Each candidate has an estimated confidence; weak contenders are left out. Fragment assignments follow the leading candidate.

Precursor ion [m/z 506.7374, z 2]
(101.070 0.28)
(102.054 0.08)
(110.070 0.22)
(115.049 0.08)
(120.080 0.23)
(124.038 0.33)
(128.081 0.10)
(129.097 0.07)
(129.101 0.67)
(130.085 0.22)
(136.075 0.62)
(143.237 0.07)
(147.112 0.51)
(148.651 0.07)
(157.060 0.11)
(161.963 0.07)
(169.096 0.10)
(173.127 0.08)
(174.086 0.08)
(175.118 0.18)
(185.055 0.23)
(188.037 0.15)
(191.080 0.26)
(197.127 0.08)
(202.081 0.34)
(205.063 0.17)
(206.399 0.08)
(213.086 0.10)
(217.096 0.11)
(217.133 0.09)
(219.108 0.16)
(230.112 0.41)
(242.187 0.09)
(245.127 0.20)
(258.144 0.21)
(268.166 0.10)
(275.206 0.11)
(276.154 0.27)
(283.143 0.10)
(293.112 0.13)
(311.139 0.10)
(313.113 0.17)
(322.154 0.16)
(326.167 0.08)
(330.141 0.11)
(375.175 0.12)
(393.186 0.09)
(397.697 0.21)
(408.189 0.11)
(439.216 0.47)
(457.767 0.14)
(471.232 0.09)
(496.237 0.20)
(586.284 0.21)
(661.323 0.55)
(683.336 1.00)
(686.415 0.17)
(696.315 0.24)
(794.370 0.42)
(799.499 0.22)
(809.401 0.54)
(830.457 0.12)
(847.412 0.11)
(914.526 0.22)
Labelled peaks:
147.112 → y(1)
276.154 → y(2)
439.216 → y(3)
586.284 → y(4)
683.336 → y(5)
202.081 → b(2)
330.141 → b(3)
129.101 → y(1)-H2O
130.085 → y(1)-NH3
258.144 → y(2)-H2O
794.370 → y(6)-NH3
185.055 → b(2)-NH3
313.113 → b(3)-NH3
174.086 → a(2)
408.189 → int. PFY
101.070 → Imm-Q
102.054 → Imm-E
120.080 → Imm-F
136.075 → Imm-Y
Best candidate: SNQPFYEK 0.99
Formula: C46H65N11O15
Monoisotopic mass: 1011.4662 Da
Precursor mass error: -5.8 ppm
Matched intensity: 47%
Bonds covered: 6 of 7
From protein: DUF58 domain-containing protein (Fjoh_1349, A5FK90)
Organism: Flavobacterium johnsoniae

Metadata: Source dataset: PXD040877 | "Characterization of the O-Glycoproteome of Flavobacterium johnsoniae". Sample species: Flavobacterium johnsoniae UW101. Experimental condition: strain: UW101; material: soluble fraction; extract: SDS-PAGE gel bands, trypsin digest. Digestion of the proteins employed trypsin. The instrument used was Orbitrap Fusion Lumos.